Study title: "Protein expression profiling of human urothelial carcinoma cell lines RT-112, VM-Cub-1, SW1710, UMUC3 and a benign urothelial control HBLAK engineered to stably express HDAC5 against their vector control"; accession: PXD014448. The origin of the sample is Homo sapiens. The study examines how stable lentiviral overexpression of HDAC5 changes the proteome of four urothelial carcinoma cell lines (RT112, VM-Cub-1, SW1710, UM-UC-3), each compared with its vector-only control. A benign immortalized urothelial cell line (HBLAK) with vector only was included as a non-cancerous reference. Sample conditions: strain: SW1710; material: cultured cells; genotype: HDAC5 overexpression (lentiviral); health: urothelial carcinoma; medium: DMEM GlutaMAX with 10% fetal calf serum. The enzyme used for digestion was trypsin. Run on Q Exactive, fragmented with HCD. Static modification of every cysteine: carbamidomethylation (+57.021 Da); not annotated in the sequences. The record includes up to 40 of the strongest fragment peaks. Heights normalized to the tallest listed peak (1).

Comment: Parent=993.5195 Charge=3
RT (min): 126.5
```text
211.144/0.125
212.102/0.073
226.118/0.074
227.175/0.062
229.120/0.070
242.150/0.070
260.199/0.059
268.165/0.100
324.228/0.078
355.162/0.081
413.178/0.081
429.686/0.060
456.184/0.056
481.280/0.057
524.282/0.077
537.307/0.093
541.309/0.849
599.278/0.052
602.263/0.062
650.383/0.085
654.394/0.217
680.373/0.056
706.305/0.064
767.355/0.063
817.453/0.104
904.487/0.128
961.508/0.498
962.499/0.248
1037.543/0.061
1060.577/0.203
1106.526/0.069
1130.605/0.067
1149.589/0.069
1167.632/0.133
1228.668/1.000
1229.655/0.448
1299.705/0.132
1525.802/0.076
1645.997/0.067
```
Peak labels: 541.309 [y(5)], 654.394 [y(6)], 817.453 [y(7)], 904.487 [y(8)], 961.508 [y(9)], 1060.577 [y(10)], 1228.668 [y(12)], 1299.705 [y(13)], 599.278 [b(5)], 524.282 [y(5)-NH3], 1037.543 [y(20)-NH3^2+], 211.144 [PI internal], 227.175 [IL internal], 268.165 [PAV internal], 324.228 [PIL internal], 413.178 [PWE internal]
Sequence: VSPWETSTSSFFPILAPAVGSYLPPTAR, 0.90
Modifications: none; Elemental formula: C140H208N32O40; Calculated monoisotopic mass: 2977.5226 Da; Bond coverage: 9 of 27; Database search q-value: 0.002; Species: Homo sapiens; Neutral mass: 2977.537 Da; Order not fixed by the main ion series: V1-E5, T6-L15, P17-A18, P24-R28